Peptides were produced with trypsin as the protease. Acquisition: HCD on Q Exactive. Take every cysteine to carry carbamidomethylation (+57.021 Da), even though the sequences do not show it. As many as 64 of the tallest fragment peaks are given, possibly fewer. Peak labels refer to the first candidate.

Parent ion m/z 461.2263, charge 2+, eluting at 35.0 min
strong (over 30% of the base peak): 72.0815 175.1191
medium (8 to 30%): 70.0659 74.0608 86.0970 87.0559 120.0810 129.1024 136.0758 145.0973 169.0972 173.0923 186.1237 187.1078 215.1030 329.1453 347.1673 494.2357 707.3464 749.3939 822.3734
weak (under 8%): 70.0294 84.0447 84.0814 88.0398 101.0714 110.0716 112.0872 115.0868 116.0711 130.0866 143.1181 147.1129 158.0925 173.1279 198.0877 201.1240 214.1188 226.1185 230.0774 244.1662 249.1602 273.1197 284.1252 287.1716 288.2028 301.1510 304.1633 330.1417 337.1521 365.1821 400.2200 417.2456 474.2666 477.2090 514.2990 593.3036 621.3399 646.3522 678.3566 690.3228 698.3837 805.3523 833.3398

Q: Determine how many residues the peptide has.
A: It has 8 residues.

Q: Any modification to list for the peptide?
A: No, there is none to report.

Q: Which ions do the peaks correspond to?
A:
m/z 72.0815: V immonium
m/z 87.0559: N immonium
m/z 88.0398: D immonium
m/z 112.0872: R-NH3 immonium
m/z 120.0810: F immonium
m/z 158.0925: y1-NH3
m/z 175.1191: y1
m/z 186.1237: NV-CO internal
m/z 187.1078: a2
m/z 214.1188: NV internal
m/z 215.1030: b2
m/z 230.0774: DN internal
m/z 273.1197: y2-NH3
m/z 301.1510: a3
m/z 304.1633: VFG internal
m/z 329.1453: b3
m/z 330.1417: y3-NH3
m/z 347.1673: y3
m/z 477.2090: y4-NH3
m/z 494.2357: y4
m/z 593.3036: y5
m/z 690.3228: y6-NH3
m/z 707.3464: y6
m/z 805.3523: y7-NH3
m/z 822.3734: y7

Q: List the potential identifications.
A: VDNVFGDR, very strong, 99%